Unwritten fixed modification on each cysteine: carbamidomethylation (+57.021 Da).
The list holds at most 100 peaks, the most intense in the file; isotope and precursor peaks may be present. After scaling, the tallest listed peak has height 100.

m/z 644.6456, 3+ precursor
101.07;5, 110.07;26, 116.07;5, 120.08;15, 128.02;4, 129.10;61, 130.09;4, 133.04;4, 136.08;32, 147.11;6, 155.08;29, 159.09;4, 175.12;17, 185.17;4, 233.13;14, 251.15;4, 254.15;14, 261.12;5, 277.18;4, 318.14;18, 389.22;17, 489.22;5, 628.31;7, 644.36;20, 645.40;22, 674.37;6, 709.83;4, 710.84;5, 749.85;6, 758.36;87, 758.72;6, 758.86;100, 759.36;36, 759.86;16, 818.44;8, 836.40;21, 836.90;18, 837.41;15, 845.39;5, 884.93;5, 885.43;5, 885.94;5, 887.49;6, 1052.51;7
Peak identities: 101.07 imm(Q), 120.08 imm(F), 133.04 imm(C(cam)), 136.08 imm(Y), 155.08 internal-PG, 175.12 y1, 233.13 a2, 254.15 internal-PGV, 261.12 b2, 318.14 b3, 489.22 y4, 628.31 y10^2+, 749.85 y12-NH3^2+, 758.36 y12^2+, 758.86 y12^2+ isotope, 759.36 y12^2+ 2nd isotope, 759.86 y12^2+ 3rd isotope, 836.40 y14^2+, 836.90 y14^2+ isotope, 837.41 y14^2+ 2nd isotope, 884.93 y15^2+, 885.43 y15^2+ isotope, 885.94 y15^2+ 2nd isotope
Top hit: YPGVPYTFFSQRPGCR
Confidence: very high, 99%
Elemental formula: C89H126N24O23S
Bonds covered: 7 of 15
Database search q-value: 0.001

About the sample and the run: The digestion used trypsin. Mass spectrometer: Q Exactive.